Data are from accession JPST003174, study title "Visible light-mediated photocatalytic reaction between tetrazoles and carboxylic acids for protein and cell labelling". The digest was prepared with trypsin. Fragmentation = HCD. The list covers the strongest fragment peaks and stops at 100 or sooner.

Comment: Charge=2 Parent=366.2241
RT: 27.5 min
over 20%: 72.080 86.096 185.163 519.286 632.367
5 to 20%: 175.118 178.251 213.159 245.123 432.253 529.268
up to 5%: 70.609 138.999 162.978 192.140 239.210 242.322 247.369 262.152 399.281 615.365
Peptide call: VLSGLSR [0.99]
Molecular formula: C31H58N10O10
Precursor mass error: -0.1 ppm
Backbone bonds with an ion: 5 of 6
Measured neutral mass: 730.434 Da
Marked peaks: 175.118: y1, 262.152: y2, 432.253: y4, 519.286: y5, 632.367: y6, 213.159: b2, 245.123: y2-NH3, 185.163: a2, 72.080: imm. V, 86.096: imm. L/I